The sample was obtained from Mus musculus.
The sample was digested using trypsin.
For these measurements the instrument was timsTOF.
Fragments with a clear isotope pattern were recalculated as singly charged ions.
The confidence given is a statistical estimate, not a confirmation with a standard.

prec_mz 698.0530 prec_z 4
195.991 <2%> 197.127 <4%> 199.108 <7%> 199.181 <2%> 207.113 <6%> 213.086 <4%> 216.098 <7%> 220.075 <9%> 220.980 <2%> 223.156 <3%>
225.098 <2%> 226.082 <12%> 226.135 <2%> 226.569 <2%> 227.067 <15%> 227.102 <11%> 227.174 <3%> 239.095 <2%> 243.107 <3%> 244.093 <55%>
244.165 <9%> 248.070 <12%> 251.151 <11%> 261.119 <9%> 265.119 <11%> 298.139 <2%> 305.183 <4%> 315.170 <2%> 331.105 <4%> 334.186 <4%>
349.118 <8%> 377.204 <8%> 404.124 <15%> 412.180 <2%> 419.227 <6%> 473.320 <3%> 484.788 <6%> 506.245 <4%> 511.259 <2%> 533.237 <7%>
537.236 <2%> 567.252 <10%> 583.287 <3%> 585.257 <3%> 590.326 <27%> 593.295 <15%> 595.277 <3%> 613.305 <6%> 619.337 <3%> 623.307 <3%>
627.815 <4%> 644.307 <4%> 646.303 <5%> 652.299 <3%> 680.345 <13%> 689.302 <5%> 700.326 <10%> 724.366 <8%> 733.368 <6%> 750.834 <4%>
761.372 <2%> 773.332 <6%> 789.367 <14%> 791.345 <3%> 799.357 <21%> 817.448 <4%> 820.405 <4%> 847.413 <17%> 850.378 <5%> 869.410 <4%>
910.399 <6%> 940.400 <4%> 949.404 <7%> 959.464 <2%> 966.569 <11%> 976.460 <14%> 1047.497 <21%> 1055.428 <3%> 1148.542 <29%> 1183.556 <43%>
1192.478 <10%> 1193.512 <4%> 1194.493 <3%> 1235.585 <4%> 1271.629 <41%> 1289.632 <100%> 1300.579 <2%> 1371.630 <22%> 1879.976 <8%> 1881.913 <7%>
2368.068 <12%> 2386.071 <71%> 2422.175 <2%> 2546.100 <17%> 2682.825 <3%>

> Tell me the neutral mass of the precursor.
Using (m/z − 1.00728) × 4, the mass is 2788.183 Da.

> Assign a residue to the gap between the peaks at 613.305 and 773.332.
The residue matching the gap of 160.027 is cysteine (C) with carbamidomethylation, residue mass 160.031.

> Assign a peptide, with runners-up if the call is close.
DQC(cam)PGDRPEHPEAGGIYHC(cam)H(cam)NSAK (0.90)

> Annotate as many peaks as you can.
{"216.098": "a2", "226.082": "b2-H2O", "227.067": "b2-NH3", "244.093": "b2", "298.139": "int. PEA", "305.183": "y3", "404.124": "b3", "412.180": "int. PEAGG", "419.227": "y4", "533.237": "y14³⁺", "537.236": "y8²⁺", "585.257": "y9-NH3²⁺", "613.305": "y5", "750.834": "y13²⁺", "773.332": "y6", "799.357": "y14²⁺", "910.399": "y7", "940.400": "b17²⁺", "1055.428": "b9", "1192.478": "b10", "1300.579": "y11", "1371.630": "y12", "2368.068": "y21-H2O", "2386.071": "y21", "2546.100": "y22"}

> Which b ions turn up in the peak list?
b2, b3, b9, b10 and b17.

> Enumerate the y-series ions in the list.
y3, y4, y5, y6, y7, y8, y11, y12, y13, y14, y21 and y22.

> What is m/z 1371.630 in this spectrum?
Assignment for m/z 1371.630: y12, i.e. the last 12 residues (AGGIYHCHNSAK), charge 1+.